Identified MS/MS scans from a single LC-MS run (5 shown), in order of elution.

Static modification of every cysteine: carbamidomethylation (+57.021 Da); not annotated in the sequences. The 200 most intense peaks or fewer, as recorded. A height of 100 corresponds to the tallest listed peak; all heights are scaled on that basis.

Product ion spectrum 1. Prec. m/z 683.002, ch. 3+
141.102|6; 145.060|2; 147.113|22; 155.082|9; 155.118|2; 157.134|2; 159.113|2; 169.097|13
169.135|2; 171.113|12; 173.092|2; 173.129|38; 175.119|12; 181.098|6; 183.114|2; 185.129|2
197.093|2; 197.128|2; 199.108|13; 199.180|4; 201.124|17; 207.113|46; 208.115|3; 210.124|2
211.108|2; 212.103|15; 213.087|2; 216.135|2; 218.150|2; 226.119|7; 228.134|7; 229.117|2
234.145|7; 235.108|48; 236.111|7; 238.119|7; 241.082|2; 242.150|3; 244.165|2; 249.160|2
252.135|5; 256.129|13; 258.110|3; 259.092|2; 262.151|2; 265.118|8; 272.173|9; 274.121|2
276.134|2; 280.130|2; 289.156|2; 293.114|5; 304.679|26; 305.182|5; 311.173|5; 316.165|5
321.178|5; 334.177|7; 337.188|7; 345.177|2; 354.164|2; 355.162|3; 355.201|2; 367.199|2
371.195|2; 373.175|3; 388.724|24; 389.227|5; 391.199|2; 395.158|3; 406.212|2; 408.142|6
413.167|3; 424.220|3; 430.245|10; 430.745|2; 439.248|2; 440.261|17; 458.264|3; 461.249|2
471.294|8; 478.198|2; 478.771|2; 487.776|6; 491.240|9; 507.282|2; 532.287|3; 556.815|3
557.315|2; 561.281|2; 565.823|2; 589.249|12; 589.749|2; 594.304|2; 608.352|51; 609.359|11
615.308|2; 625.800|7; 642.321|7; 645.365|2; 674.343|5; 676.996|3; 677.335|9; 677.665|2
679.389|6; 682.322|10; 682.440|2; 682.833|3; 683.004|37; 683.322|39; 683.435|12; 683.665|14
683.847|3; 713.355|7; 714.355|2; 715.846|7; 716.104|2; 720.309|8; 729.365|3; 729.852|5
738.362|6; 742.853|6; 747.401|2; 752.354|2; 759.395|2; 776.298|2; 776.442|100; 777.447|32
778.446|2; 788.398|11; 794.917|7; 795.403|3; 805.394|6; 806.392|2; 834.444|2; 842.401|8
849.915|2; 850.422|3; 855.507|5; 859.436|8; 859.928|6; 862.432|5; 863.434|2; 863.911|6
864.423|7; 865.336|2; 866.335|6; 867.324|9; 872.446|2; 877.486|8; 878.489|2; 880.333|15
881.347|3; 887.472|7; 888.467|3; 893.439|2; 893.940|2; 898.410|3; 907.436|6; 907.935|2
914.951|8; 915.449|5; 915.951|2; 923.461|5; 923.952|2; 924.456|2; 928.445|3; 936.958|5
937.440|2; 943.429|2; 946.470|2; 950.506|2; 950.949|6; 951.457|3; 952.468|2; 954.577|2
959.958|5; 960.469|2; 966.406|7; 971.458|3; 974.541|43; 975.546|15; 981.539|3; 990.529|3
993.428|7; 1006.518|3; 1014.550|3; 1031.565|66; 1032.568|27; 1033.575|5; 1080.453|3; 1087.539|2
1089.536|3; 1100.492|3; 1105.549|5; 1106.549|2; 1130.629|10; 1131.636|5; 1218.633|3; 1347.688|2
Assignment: RQVEEAEEEIDRLESSK
Probability: 0.90
Intensity explained: 10%; Protein: Cingulin-like protein 1 (Cgnl1, Q6AW69)
Peaks accounted for: 147.113 y1; 234.145 y2; 321.178 y3; 642.321 b5; 713.355 b6; 842.401 b7; 1100.492 b9; 742.853 b12 2+; 863.911 b14 2+; 907.436 b15 2+; 950.949 b16 2+; 216.135 y2-H2O; 594.304 y10-H2O 2+; 936.958 y16-H2O 2+; 937.440 y16-NH3 2+; 676.996 precursor-H2O 3+; 677.335 precursor-NH3 3+; 683.004 precursor 3+; 677.665 precursor-NH3 3+ isotope; 714.355 b6 isotope; 907.935 b15 2+ isotope; 951.457 b16 2+ isotope

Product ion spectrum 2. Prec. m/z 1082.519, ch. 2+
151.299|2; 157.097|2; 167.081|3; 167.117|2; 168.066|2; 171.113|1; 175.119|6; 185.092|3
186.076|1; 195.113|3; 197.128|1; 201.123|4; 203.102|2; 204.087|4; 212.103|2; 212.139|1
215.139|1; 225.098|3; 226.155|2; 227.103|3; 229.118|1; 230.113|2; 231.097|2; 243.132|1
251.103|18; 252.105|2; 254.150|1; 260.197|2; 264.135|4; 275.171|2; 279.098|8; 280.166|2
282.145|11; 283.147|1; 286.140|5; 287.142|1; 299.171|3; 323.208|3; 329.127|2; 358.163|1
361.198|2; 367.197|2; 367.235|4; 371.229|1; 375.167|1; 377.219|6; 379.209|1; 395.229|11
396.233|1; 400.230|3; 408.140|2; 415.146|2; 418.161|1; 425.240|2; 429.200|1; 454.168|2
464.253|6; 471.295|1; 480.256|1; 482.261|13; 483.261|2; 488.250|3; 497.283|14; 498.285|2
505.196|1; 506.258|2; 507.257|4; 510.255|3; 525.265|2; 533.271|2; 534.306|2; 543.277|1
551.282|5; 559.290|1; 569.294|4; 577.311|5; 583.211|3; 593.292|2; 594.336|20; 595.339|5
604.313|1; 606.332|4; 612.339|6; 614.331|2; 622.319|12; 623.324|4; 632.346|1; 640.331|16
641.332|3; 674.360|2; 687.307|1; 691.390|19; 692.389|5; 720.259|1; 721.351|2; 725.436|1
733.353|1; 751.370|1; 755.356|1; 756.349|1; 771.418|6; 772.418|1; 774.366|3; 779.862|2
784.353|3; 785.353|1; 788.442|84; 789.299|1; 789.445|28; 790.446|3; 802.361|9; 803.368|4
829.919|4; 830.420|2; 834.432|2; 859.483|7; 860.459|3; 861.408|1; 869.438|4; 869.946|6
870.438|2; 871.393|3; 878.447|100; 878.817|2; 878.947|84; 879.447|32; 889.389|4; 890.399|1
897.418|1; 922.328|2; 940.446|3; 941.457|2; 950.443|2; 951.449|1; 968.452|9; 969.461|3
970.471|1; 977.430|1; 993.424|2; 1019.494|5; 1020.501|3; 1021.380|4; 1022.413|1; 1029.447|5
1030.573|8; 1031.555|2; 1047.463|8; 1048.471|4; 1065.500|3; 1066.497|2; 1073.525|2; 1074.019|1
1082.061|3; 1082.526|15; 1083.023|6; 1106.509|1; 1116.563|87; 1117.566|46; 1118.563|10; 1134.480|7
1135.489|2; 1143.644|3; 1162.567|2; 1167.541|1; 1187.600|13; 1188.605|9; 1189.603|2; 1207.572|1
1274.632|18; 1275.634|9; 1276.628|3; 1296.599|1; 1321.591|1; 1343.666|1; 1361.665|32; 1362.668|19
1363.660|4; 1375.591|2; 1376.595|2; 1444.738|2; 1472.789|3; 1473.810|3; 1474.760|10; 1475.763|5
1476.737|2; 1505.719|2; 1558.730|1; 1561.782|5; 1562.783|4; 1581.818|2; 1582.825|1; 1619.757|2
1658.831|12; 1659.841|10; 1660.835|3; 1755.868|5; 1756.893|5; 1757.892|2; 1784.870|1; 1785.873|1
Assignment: DYEPPSLSSAPCAPPPPPQR with an M+1 precursor
Probability: 0.90
Intensity explained: 74%
Peaks accounted for: 175.119 y1; 400.230 y3; 497.283 y4; 594.336 y5; 691.390 y6; 788.442 y7; 859.483 y8; 1116.563 y10; 1187.600 y11; 1274.632 y12; 1361.665 y13; 1474.760 y14; 1561.782 y15; 1658.831 y16; 829.919 y16 2+; 878.447 y17 2+; 279.098 b2; 408.140 b3; 505.196 b4; 802.361 b7; 889.389 b8; 1047.463 b10; 1375.591 b13; 480.256 y4-NH3; 577.311 y5-NH3; 674.360 y6-NH3; 771.418 y7-NH3; 869.438 y17-H2O 2+; 784.353 b7-H2O; 1029.447 b10-H2O; 251.103 a2; 774.366 a7; 157.097 int PS-CO; 167.081 int PS-H2O; 167.117 int PP-CO; 185.092 int PS; 195.113 int PP; 201.123 int SL; 227.103 int EP; 264.135 int PPS-H2O; 282.145 int PPS; 329.127 int APC; 395.229 int PPSL; 482.261 int PPSLS; 543.277 int PSLSSA; 569.294 int PPSLSS; 614.331 int PPPPPQ; 252.105 a2 isotope; 283.147 int PPS isotope; 396.233 int PPSL isotope; 483.261 int PPSLS isotope; 498.285 y4 isotope; 595.339 y5 isotope; 692.389 y6 isotope; 772.418 y7-NH3 isotope; 785.353 b7-H2O isotope; 789.445 y7 isotope; 790.446 y7 2nd isotope; 803.368 b7 isotope; 830.420 y16 2+ isotope; 869.946 y17-H2O 2+ isotope; 878.947 y17 2+ isotope; 879.447 y17 2+ 2nd isotope; 890.399 b8 isotope; 1048.471 b10 isotope; 1117.566 y10 isotope; 1118.563 y10 2nd isotope; 1188.605 y11 isotope; 1189.603 y11 2nd isotope; 1275.634 y12 isotope; 1276.628 y12 2nd isotope; 1362.668 y13 isotope; 1363.660 y13 2nd isotope; 1376.595 b13 isotope; 1475.763 y14 isotope; 1562.783 y15 isotope; 1659.841 y16 isotope; 1660.835 y16 2nd isotope

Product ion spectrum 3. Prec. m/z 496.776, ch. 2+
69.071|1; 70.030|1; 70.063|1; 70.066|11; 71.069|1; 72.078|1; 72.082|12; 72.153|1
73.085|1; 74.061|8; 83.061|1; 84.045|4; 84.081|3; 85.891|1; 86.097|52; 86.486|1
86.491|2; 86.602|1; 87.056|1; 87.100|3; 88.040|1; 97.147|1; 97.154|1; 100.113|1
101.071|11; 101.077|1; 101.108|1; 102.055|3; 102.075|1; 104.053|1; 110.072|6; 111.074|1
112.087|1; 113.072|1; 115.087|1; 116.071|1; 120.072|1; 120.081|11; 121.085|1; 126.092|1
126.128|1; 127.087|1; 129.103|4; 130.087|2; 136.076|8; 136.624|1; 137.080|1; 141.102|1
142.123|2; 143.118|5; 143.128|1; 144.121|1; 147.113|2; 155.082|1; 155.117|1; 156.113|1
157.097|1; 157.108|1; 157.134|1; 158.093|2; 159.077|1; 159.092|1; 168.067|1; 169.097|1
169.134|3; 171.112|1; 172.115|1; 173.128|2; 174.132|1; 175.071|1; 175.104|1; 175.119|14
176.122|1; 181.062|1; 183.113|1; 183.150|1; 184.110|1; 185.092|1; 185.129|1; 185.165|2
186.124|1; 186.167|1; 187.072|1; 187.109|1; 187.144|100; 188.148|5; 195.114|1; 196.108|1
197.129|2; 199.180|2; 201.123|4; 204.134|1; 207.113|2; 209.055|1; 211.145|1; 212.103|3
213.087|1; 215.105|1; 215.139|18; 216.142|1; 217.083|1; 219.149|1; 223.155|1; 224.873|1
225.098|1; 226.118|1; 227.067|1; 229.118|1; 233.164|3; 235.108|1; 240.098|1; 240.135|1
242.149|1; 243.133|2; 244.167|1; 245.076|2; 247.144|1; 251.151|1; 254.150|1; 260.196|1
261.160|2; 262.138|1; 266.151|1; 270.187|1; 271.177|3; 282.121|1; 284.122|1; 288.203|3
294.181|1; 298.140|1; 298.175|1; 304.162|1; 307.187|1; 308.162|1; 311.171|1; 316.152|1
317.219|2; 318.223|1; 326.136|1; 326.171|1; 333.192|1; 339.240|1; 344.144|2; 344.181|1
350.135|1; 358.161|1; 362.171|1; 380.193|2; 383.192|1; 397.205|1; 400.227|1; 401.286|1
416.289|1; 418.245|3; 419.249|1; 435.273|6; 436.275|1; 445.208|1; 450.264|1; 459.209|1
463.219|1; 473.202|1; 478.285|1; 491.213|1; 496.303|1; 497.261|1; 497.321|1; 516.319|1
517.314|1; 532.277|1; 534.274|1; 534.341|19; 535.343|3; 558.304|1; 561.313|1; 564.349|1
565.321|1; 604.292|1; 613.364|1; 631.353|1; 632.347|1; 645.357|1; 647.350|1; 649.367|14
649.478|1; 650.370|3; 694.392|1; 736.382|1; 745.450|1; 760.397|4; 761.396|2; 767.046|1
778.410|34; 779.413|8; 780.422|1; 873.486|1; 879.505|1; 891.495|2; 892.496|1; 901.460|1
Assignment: TLEDVFLR
Probability: 0.99
Intensity explained: 72%; Protein: Small ribosomal subunit protein uS3m (Mrps24, Q9CQV5)
Peaks accounted for: 175.119 y1; 288.203 y2; 435.273 y3; 534.341 y4; 649.367 y5; 778.410 y6; 891.495 y7; 215.139 b2; 344.181 b3; 459.209 b4; 157.108 y1-H2O; 158.093 y1-NH3; 271.177 y2-NH3; 418.245 y3-NH3; 517.314 y4-NH3; 631.353 y5-H2O; 632.347 y5-NH3; 760.397 y6-H2O; 873.486 y7-H2O; 197.129 b2-H2O; 326.171 b3-H2O; 74.061 a1; 187.144 a2; 187.109 int DV-CO; 215.105 int DV; 217.083 int ED-CO; 219.149 int VF-CO; 227.067 int ED-H2O; 233.164 int FL-CO; 243.133 int LE; 245.076 int ED; 247.144 int VF; 261.160 int FL; 326.136 int EDV-H2O; 344.144 int EDV; 358.161 int LED; 362.171 int DVF; 491.213 int EDVF; 72.082 immonium V; 84.045 immonium E-H2O; 86.097 immonium L/I; 88.040 immonium D; 102.055 immonium E; 112.087 immonium R-NH3; 120.081 immonium F; 73.085 immonium V isotope; 121.085 immonium F isotope; 176.122 y1 isotope; 188.148 a2 isotope; 216.142 b2 isotope; 419.249 y3-NH3 isotope; 436.275 y3 isotope; 535.343 y4 isotope; 650.370 y5 isotope; 761.396 y6-H2O isotope; 779.413 y6 isotope; 780.422 y6 2nd isotope; 892.496 y7 isotope

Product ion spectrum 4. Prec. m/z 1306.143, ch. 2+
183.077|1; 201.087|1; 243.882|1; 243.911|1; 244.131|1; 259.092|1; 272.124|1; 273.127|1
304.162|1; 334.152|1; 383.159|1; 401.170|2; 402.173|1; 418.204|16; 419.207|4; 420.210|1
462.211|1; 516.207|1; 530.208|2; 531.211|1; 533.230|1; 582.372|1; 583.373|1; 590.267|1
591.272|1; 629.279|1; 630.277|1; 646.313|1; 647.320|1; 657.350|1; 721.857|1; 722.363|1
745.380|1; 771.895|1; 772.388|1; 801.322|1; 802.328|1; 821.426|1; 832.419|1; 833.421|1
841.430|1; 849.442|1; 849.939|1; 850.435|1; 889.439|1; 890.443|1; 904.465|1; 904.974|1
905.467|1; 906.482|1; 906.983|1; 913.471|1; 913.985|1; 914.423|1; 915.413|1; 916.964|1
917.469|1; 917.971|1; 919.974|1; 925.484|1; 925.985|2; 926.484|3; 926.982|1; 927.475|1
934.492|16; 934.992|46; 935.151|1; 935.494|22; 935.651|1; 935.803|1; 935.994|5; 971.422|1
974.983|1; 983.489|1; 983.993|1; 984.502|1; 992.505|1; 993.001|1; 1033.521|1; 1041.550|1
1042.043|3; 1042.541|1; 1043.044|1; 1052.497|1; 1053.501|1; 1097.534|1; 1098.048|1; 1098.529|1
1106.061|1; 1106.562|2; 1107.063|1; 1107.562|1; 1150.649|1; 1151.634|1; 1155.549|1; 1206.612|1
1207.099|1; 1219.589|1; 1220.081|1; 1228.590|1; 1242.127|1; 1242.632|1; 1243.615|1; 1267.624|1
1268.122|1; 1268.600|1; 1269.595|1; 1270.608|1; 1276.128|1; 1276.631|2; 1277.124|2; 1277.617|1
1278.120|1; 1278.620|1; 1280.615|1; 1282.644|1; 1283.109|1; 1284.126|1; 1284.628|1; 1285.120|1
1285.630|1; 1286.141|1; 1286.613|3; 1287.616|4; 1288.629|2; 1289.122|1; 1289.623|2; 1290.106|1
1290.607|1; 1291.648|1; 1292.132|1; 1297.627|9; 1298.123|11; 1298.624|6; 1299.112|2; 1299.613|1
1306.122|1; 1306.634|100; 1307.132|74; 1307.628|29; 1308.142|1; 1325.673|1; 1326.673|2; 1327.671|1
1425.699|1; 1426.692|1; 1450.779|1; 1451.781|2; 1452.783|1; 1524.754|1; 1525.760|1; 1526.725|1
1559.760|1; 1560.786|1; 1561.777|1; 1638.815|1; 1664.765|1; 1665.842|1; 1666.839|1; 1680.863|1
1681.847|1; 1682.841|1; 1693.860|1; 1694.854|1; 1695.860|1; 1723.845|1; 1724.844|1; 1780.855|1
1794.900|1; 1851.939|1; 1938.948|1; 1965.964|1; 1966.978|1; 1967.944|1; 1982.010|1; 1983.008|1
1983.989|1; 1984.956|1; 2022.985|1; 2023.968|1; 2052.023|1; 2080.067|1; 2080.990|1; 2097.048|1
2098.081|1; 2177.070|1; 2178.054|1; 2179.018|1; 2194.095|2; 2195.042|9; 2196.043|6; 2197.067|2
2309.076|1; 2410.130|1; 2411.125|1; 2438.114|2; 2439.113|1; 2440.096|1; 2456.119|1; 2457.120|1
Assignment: (ac)-SAAEEVDGLGVVRPHYGSVLDNER
Probability: 0.99
Intensity explained: 24%
Peaks accounted for: 304.162 y2; 418.204 y3; 533.230 y4; 646.313 y5; 745.380 y6; 832.419 y7; 889.439 y8; 1052.497 y9; 1286.613 y11; 721.857 y12 2+; 849.442 y15 2+; 934.492 y17 2+; 1041.550 y19 2+; 1106.061 y20 2+; 201.087 b2; 272.124 b3; 401.170 b4; 530.208 b5; 629.279 b6; 801.322 b8; 914.423 b9; 971.422 b10; 1325.673 b13; 1559.760 b15; 1965.964 b19; 983.489 b19 2+; 2194.095 b21; 1097.534 b21 2+; 516.207 y4-NH3; 1268.600 y11-H2O; 1425.699 y12-NH3; 1524.754 y13-NH3; 1680.863 y15-NH3; 925.484 y17-H2O 2+; 925.985 y17-NH3 2+; 183.077 b2-H2O; 383.159 b4-H2O; 974.983 b19-NH3 2+; 2177.070 b21-NH3; 244.131 a3; 1297.627 precursor-NH3 2+; 259.092 int EE; 273.127 b3 isotope; 402.173 b4 isotope; 419.207 y3 isotope; 420.210 y3 2nd isotope; 531.211 b5 isotope; 630.277 b6 isotope; 647.320 y5 isotope; 722.363 y12 2+ isotope; 802.328 b8 isotope; 833.421 y7 isotope; 849.939 y15 2+ isotope; 850.435 y15 2+ 2nd isotope; 890.443 y8 isotope; 926.484 y17-NH3 2+ isotope; 926.982 y17-NH3 2+ 2nd isotope; 983.993 b19 2+ isotope; 984.502 b19 2+ 2nd isotope; 1053.501 y9 isotope; 1269.595 y11-H2O isotope; 1270.608 y11-H2O 2nd isotope; 1287.616 y11 isotope; 1288.629 y11 2nd isotope; 1289.623 y11 3rd isotope; 1298.123 precursor-NH3 2+ isotope; 1298.624 precursor-NH3 2+ 2nd isotope; 1326.673 b13 isotope; 1327.671 b13 2nd isotope; 1426.692 y12-NH3 isotope; 1525.760 y13-NH3 isotope

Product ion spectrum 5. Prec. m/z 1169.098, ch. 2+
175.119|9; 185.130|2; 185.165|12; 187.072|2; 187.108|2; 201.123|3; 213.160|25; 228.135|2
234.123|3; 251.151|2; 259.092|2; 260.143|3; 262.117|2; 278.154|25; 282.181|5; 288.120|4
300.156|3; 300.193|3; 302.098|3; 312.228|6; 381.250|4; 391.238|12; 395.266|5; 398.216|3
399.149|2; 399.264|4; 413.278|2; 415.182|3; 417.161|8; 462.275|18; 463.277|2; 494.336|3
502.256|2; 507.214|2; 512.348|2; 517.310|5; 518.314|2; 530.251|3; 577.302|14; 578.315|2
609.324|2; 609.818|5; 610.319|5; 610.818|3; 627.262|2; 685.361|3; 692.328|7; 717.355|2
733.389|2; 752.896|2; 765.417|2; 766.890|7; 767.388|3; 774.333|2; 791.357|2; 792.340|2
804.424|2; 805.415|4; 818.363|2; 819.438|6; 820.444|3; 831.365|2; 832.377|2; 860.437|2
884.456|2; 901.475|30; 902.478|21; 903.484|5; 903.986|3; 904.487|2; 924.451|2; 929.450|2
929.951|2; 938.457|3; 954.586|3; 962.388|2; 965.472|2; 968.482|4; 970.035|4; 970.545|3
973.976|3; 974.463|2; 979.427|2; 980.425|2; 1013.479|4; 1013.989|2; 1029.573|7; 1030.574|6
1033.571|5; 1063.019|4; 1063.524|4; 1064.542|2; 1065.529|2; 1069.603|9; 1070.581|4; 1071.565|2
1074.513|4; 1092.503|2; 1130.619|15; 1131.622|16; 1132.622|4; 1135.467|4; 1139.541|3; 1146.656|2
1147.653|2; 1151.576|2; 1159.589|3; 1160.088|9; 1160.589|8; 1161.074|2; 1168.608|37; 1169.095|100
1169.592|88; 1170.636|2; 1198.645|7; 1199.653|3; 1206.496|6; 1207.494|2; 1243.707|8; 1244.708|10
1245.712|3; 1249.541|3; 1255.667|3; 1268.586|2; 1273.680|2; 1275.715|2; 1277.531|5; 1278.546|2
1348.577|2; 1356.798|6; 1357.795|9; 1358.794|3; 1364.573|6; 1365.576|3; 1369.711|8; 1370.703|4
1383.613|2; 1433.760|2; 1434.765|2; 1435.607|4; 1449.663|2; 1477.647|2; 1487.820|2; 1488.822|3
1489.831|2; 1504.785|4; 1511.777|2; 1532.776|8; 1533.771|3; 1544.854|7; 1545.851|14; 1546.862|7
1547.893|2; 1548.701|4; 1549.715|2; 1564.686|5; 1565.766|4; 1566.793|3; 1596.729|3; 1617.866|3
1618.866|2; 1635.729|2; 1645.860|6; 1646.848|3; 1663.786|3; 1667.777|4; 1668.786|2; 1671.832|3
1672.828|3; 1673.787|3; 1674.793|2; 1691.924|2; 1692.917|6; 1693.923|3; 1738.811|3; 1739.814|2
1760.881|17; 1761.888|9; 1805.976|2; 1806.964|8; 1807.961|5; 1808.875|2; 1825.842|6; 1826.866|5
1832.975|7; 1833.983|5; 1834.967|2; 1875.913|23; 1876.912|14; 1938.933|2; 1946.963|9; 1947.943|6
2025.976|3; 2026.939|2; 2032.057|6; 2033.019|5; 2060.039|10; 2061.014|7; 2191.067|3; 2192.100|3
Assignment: VLVSLSAAGRDEGNYLDDALMK
Probability: 0.99
Intensity explained: 53%; Protein: Annexin A4 (Anxa4, P97429)
Peaks accounted for: 278.154 y2; 391.238 y3; 462.275 y4; 577.302 y5; 692.328 y6; 805.415 y7; 968.482 y8; 1139.541 y10; 1268.586 y11; 1383.613 y12; 1596.729 y14; 1667.777 y15; 1738.811 y16; 1825.842 y17; 1938.933 y18; 2025.976 y19; 1013.479 y19 2+; 1063.019 y20 2+; 213.160 b2; 312.228 b3; 399.264 b4; 512.348 b5; 954.586 b10; 1069.603 b11; 1198.645 b12; 1255.667 b13; 1369.711 b14; 685.361 b14 2+; 1532.776 b15; 766.890 b15 2+; 1645.860 b16; 1760.881 b17; 1875.913 b18; 938.457 b18 2+; 1946.963 b19; 973.976 b19 2+; 2060.039 b20; 2191.067 b21; 260.143 y2-H2O; 381.250 b4-H2O; 494.336 b5-H2O; 929.450 b18-H2O 2+; 965.472 b19-NH3 2+; 185.165 a2; 1504.785 a15; 1617.866 a16; 1160.088 precursor-H2O 2+; 1169.095 precursor 2+; 185.130 int AL; 187.072 int EG; 187.108 int VS; 201.123 int SL; 282.181 int LVS-H2O; 300.156 int DAL; 300.193 int LVS; 302.098 int DEG; 413.278 int LVSL; 415.182 int LDDA; 507.214 int YLDD; 463.277 y4 isotope; 767.388 b15 2+ isotope; 929.951 b18-H2O 2+ isotope; 1013.989 y19 2+ isotope; 1063.524 y20 2+ isotope; 1160.589 precursor-H2O 2+ isotope; 1169.592 precursor 2+ isotope; 1199.653 b12 isotope; 1370.703 b14 isotope; 1533.771 b15 isotope; 1618.866 a16 isotope; 1668.786 y15 isotope; 1739.814 y16 isotope; 1761.888 b17 isotope; 1876.912 b18 isotope

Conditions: Sample organism: Mus musculus. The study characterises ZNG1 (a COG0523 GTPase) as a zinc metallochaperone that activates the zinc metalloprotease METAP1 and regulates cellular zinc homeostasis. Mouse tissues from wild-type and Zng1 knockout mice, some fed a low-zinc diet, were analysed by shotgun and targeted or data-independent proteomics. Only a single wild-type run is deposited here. Conditions of this sample: genotype: wild type. Protease used: trypsin. Fragmentation: HCD.